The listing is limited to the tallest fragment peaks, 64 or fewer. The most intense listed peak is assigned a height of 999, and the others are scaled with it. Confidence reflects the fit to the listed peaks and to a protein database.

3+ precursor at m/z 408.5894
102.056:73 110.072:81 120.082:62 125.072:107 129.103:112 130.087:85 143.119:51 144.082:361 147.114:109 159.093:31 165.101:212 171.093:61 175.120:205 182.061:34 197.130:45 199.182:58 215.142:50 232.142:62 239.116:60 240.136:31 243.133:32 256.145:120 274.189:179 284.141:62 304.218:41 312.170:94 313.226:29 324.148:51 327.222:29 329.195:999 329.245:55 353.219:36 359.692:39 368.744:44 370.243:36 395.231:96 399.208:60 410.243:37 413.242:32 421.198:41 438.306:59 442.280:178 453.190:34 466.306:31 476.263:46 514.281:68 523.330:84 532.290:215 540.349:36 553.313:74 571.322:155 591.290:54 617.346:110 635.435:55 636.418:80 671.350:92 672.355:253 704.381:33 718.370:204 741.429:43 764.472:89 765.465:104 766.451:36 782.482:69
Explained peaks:
mz,ion
175.120,y1 +R
232.142,y2 +G
329.195,y3 +P
165.101,y3++
442.280,y4 +I
571.322,y5 +E
741.429,y7 +GL
370.243,b3 +QKL
540.349,b5 +IG
327.222,b6++ +L
782.482,b7 +E
312.170,y3-NH3
553.313,y5-H2O
240.136,b2-NH3
120.082,b2-H2O++
353.219,b3-NH3
466.306,b4-NH3
523.330,b5-NH3
636.418,b6-NH3
764.472,b7-H2O
215.142,int LE-CO
243.133,int LE
413.242,int IGLE
102.056,imm(E)
First choice: QKLIGLEIPGR
Estimated confidence: near certain, 99%
Runners-up: none
Explained intensity: 45%; Bond coverage: 8 of 10; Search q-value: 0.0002; From protein: aminomethyltransferase (gcvT, A0A4P6HPX5); Residues: 274-284

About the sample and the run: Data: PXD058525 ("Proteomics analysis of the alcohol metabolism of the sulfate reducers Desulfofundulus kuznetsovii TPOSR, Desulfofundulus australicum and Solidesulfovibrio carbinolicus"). Sample conditions: material: cells; genotype: wild type; treatment: electron donor: ethanol; dose: 20 mM; medium: sulfate basal medium with cobalt and vitamin B12; time: mid-exponential phase. The sample was digested using trypsin. The peptide ions were fragmented by HCD; the mass spectrometer was Orbitrap Exploris 480.